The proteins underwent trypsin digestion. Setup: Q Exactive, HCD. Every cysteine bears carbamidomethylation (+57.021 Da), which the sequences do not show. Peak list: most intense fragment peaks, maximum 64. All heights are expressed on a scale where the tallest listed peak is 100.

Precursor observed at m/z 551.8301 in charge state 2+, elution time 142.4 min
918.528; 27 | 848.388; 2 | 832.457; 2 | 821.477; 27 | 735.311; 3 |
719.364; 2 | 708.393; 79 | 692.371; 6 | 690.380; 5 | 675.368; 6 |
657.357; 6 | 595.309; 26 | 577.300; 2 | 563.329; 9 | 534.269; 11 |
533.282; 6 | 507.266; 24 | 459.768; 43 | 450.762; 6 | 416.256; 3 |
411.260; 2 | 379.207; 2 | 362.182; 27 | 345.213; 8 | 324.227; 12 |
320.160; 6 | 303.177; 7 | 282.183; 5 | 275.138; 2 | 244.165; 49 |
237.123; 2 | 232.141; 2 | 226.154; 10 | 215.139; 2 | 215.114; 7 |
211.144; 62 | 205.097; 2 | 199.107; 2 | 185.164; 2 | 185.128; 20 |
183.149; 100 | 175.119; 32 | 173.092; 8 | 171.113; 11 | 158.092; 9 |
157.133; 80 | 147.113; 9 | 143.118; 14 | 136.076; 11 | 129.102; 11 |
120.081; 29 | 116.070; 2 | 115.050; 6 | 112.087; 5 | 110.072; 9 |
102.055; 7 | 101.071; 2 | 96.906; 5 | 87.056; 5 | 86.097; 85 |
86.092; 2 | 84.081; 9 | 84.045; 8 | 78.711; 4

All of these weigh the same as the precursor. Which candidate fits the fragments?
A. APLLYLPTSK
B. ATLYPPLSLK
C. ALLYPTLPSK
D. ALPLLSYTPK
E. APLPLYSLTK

ALPLLSYTPK, choice D. b and y ions that find a matching peak: 4 for A, 2 for B, 4 for C, 10 for D and 3 for E.

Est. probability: 99%
Peak labels: 84.081 (imm(K-17)), 86.097 (imm(L/I)), 129.102 (y1-18), 136.076 (imm(Y)), 147.113 (y1), 157.133 (a2), 171.113 (internal TP-28), 183.149 (internal LP-28), 185.128 (b2), 199.107 (internal TP), 211.144 (internal LP), 226.154 (y2-18), 244.165 (y2), 282.183 (b3), 324.227 (internal LPL), 345.213 (y3), 411.260 (internal PLLS), 450.762 (y8-18^2+), 459.768 (y8^2+), 577.300 (y5-18), 595.309 (y5), 675.368 (internal PLLSYT), 690.380 (y6-18), 708.393 (y6), 821.477 (y7), 918.528 (y8)